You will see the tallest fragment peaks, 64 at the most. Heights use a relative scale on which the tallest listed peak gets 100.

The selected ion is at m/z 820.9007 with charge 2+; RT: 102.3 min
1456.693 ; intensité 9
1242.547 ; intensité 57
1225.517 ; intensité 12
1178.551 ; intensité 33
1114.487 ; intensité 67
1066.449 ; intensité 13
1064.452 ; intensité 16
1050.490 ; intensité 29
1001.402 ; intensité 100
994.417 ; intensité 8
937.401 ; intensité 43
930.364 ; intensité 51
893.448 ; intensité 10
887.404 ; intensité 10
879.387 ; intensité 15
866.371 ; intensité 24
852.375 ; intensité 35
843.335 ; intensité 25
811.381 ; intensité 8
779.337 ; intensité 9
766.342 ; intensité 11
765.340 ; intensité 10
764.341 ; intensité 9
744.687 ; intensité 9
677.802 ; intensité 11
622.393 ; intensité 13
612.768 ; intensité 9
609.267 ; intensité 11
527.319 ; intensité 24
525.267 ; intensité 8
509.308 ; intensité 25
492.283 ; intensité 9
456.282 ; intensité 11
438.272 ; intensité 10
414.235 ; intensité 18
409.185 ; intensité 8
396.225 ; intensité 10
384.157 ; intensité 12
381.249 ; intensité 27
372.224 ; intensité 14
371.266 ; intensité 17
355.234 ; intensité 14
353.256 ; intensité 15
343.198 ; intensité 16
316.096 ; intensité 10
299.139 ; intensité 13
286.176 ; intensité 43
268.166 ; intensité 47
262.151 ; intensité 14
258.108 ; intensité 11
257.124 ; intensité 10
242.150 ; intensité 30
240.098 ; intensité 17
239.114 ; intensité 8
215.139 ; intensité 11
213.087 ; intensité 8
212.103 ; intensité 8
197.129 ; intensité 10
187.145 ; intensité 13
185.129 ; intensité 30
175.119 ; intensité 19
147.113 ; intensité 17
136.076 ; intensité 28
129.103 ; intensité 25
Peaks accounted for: {"1001.402": "y9", "1114.487": "y10", "1242.547": "y11", "930.364": "y8", "268.166": "b3-H2O", "286.176": "b3", "937.401": "y9-CH4SO", "1178.551": "y11-CH4SO", "185.129": "b2", "242.150": "internal IQ", "1050.490": "y10-CH4SO", "381.249": "b4-H2O", "843.335": "y7", "509.308": "b5-H2O", "866.371": "y8-CH4SO", "527.319": "b5", "175.119": "y1", "414.235": "internal ATIQ", "343.198": "internal TIQ", "262.151": "y2", "355.234": "internal IQL", "187.145": "internal TI-CO", "622.393": "b6-H2O", "1225.517": "y11-NH3", "609.267": "y5", "456.282": "internal TIQL", "215.139": "internal TI", "197.129": "internal TI-H2O", "612.768": "y11-H2O++", "779.337": "y7-CH4SO", "409.185": "y3"}
Ranked matches:
1. IATIQLASSM[Oxidation]AEM[Oxidation]SR (0.99)
Molecular formula: C66H117N19O25S2
Theoretical neutral mass: 1639.7909 Da
Error: -2.5 ppm
Neutral mass: 1639.787 Da

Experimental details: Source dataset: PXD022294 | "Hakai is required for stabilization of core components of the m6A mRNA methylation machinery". Taxonomy: Drosophila melanogaster. Conditions of this sample: strain: S2R+; material: cells; genotype: control knockdown (lacZ dsRNA). Protease used: trypsin. Fragment spectra were generated by HCD and measured on Q Exactive Plus.